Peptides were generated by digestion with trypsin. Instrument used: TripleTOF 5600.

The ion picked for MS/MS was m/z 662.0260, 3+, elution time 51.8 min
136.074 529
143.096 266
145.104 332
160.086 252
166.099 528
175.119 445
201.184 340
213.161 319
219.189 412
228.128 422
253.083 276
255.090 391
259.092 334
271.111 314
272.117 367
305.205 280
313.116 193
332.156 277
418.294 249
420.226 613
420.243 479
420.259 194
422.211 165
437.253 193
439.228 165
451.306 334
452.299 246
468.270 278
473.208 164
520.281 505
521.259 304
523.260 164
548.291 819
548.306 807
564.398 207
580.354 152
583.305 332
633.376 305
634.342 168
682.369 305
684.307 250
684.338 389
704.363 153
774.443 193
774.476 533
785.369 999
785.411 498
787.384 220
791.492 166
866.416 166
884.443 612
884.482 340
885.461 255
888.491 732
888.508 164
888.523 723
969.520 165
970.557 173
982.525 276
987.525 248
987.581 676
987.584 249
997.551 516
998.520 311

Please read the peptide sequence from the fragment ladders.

Precursor m/z 662.0260, charge 3+, neutral mass 1983.056 Da.

y ladder, read from the C-terminal end, beginning with water plus a proton (19.018):
y1 175.119: +156.101 = R
y ion 420.226: +245.107 = a gap (residues unknown)
y ion 521.259: +101.033 = T
y ion 684.338: +163.079 = Y
y ion 785.369: +101.031 = T
y ion 884.443: +99.074 = V
The gap from the last y ion to the whole peptide (MH+) is 1099.62, which corresponds to a gap (residues unknown)

Series: b; read from: N-terminus; start: a proton (1.007):
b1 420.243: +419.236 = D with the terminal +304.21
b2 548.291: +128.048 = Q
b4 774.476: +226.185 = possibly L/I + L/I
b5 888.508: +114.032 = N
b6 987.581: +99.073 = V

Given the precursor mass, the b ion at 987.581 and the y ion at 884.443 break bonds that are 113.05 apart: L/I

That gives (+304.21)-DQ{226.185}NVLVTYT{245.107}R; these steps do not settle the rest. L is written for L/I.

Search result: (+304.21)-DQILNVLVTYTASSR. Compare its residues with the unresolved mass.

IL accounts for the 226.185 gap (calc. 226.168).
ASS accounts for the 245.107 gap (calc. 245.101).
The peptide's calculated mass is 1983.094 Da.

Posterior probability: 99%
Peak assignments:
- 136.074: immonium Y
- 175.119: y(1)
- 332.156: y(3)-NH3
- 420.226: y(4)
- 420.243: b(1)
- 521.259: y(5)
- 548.291: b(2)
- 633.376: a(3)
- 684.338: y(6)
- 774.476: b(4)
- 785.369: y(7)
- 884.443: y(8)
- 888.508: b(5)
- 970.557: b(6)-NH3
- 987.581: b(6)
- 997.551: y(9)